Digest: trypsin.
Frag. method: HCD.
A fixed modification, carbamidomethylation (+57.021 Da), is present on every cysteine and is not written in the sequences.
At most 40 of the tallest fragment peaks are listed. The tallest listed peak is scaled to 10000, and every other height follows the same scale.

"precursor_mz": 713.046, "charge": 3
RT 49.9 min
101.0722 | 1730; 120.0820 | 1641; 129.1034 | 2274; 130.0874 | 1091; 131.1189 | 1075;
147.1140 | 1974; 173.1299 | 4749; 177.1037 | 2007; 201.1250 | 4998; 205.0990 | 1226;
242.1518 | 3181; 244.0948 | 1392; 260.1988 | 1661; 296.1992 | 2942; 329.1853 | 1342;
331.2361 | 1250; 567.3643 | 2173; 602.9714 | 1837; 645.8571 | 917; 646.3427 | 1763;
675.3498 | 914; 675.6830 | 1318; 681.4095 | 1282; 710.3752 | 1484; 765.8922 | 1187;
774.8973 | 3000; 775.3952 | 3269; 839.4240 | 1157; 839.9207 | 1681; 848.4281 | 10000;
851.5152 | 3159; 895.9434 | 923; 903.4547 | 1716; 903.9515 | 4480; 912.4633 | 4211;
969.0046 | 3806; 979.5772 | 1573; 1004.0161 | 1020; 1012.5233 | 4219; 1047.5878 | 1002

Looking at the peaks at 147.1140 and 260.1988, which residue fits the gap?
Measured gap 113.0848 versus residue mass 113.0841: a match to leucine or isoleucine (L/I).

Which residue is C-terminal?
Lysine (K)

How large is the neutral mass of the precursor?
First m/z − 1.00728, then × 3: 2136.116 Da.

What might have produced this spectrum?
LSLQFEEDKENSSKEILK
Match confidence: firm, 99%

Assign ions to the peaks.
101.0722 -> Q immonium | 120.0820 -> F immonium | 129.1034 -> y1-H2O | 130.0874 -> y1-NH3 | 147.1140 -> y1 | 173.1299 -> a2 | 201.1250 -> b2 | 242.1518 -> internal LQ | 244.0948 -> internal EN | 260.1988 -> y2 | 296.1992 -> b3-H2O | 329.1853 -> internal SLQ | 645.8571 -> y11++ | 646.3427 -> y16+++ | 675.3498 -> y17+++ | 675.6830 -> y17+++ M+1 | 710.3752 -> y12++ | 765.8922 -> y13-H2O++ | 774.8973 -> y13++ | 775.3952 -> y13++ M+1 | 839.4240 -> y14-H2O++ | 839.9207 -> y14-NH3++ | 848.4281 -> y14++ | 903.4547 -> y15-H2O++ | 903.9515 -> y15-NH3++ | 912.4633 -> y15++ | 969.0046 -> y16++ | 1004.0161 -> y17-NH3++ | 1012.5233 -> y17++